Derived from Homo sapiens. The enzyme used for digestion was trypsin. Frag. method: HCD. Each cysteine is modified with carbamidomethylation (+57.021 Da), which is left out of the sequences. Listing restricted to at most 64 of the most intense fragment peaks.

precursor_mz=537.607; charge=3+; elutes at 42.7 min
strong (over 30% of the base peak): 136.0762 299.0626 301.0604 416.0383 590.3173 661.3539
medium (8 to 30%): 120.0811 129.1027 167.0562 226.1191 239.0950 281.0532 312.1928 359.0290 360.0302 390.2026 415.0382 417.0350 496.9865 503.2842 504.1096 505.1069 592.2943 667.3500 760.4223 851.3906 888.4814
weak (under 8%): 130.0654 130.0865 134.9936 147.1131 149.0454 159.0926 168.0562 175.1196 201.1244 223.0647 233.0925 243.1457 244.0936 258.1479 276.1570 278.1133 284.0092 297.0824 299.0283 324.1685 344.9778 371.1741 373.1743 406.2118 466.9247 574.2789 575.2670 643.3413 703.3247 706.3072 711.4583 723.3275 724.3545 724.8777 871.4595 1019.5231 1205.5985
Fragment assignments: {"y1 +K": 147.11, "y2 +E": 276.16, "y3 +N": 390.20, "y4 +L": 503.28, "y5 +S": 590.32, "y6 +A": 661.35, "y7 +V": 760.42, "y8 +Q": 888.48, "y9 +M": 1019.52, "y10 +W": 1205.60, "y11^2+ +K": 667.35, "b2 +YN": 278.11, "b3 +K": 406.21, "b4 +W": 592.29, "b5 +M": 723.33, "b6 +Q": 851.39, "y1-H2O": 129.10, "y1-NH3": 130.09, "y2-H2O": 258.15, "y3-NH3": 373.17, "y6-H2O": 643.34, "y8-NH3": 871.46, "b4-H2O": 574.28, "b4-NH3": 575.27, "b5-NH3": 706.31, "int. SL": 201.12, "int. NK": 243.15, "int. NE": 244.09, "imm Y": 136.08, "imm W": 159.09}
What it could be:
  YNKWMQVASLNEK | 0.99
Backbone bonds with an ion: 11 of 12 | Residues whose order the peaks leave open: Y1-N2